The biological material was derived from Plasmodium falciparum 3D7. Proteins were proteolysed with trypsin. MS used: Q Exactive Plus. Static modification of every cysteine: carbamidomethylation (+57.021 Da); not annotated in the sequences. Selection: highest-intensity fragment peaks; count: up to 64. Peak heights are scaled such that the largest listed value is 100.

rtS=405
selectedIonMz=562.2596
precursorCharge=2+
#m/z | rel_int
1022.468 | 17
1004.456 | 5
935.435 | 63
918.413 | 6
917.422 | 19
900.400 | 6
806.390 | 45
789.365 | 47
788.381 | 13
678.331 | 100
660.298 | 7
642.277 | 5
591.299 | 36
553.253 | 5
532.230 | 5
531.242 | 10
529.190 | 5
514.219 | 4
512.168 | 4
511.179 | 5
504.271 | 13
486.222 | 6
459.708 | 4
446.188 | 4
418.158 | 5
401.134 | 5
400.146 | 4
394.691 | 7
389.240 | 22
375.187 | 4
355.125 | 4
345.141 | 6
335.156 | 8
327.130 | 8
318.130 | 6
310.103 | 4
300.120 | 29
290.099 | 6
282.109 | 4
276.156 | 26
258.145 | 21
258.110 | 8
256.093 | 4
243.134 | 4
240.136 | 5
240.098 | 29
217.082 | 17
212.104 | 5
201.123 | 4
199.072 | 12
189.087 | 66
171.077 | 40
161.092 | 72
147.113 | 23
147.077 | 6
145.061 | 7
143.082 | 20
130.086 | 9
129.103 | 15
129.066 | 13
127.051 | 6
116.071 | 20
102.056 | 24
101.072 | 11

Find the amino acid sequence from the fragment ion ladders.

Neutral mass 1122.505 Da (precursor m/z 562.2596, 2+).

y series, C-terminal end first, starting from the mass of water plus a proton (19.018):
y1 147.113: +128.095 = K
y2 276.156: +129.043 = E
y3 389.240: +113.084 = L/I
y4 504.271: +115.031 = D
y5 591.299: +87.028 = S
y6 678.331: +87.032 = S
y7 806.390: +128.059 = Q
y8 935.435: +129.045 = E
y9 1022.468: +87.033 = S
Last y ion to MH+: 101.04 = T

b series, read from the N-terminus, beginning at a proton (1.007):
b2 189.087: +188.080 = possibly G + M, or S + T (order not shown)
b3 318.130: +129.043 = E
b4 446.188: +128.058 = Q

The match is TSEQSSDIEK (calculated mass 1122.504 Da). Note that the steps do not separate L from I.

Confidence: 99%
Matched peaks: 101.07 is Q immonium, 102.06 is E immonium, 129.10 is y1-18, 130.09 is y1-17, 147.11 is y1, 161.09 is a2, 171.08 is b2-18, 189.09 is b2, 199.07 is internal SE-18, 217.08 is internal SE, 240.10 is internal EQ-18, 243.13 is internal IE, 258.11 is internal EQ, 258.15 is y2-18, 276.16 is y2, 290.10 is internal SSD, 300.12 is b3-18, 318.13 is b3, 327.13 is internal SEQ-18, 345.14 is internal SEQ, 389.24 is y3, 394.69 is y7-18^2, 418.16 is internal QSSD, 446.19 is b4, 459.71 is y8-17^2, 504.27 is y4, 553.25 is parent-18^2, 591.30 is y5, 678.33 is y6, 788.38 is y7-18, 789.37 is y7-17, 806.39 is y7, 917.42 is y8-18, 918.41 is y8-17, 935.44 is y8, 1004.46 is y9-18, 1022.47 is y9